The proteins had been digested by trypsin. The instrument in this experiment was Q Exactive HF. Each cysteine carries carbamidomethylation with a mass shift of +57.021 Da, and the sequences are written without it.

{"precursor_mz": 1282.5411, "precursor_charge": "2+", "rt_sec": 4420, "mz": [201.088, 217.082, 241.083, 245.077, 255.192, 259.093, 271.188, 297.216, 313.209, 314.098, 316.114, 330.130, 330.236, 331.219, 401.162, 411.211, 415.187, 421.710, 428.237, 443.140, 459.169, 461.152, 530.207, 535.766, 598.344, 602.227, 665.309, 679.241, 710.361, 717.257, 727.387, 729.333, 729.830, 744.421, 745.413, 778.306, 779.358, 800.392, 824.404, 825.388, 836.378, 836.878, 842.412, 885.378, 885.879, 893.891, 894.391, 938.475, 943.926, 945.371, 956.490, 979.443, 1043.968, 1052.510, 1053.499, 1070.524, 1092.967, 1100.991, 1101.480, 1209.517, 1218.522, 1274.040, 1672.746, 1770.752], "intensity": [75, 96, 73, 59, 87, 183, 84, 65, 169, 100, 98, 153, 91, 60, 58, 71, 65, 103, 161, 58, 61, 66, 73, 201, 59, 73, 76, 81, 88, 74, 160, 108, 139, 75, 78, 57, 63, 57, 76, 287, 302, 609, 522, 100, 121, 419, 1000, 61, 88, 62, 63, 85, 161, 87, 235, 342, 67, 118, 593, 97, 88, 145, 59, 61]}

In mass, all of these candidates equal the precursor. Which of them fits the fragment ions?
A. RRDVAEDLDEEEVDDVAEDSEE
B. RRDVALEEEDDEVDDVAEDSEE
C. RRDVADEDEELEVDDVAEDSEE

Answer: A, RRDVAEDLDEEEVDDVAEDSEE. Matched ions (b and y): 12 for A, 9 for B and 10 for C.

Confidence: 99%
Peak identities: 201.088 internal-AE, 217.082 internal-SE, 245.077 internal-ED, 259.093 y(2)-18, 313.209 b(2), 316.114 internal-AED, 330.130 internal-VDD, 411.211 b(3)-17, 428.237 b(3), 461.152 y(4)-18, 598.344 b(5), 679.241 y(6), 710.361 b(6)-17, 727.387 b(6), 729.333 b(12)^2, 729.830 b(12)^2 13C, 778.306 y(7), 824.404 b(7)-18, 825.388 b(7)-17, 836.378 b(14)^2, 842.412 b(7), 885.378 b(15)-17^2, 885.879 b(15)-17^2 13C, 893.891 b(15)^2, 938.475 b(8)-17, 1052.510 b(9)-18, 1053.499 b(9)-17, 1070.524 b(9), 1100.991 b(19)^2, 1274.040 parent-17^2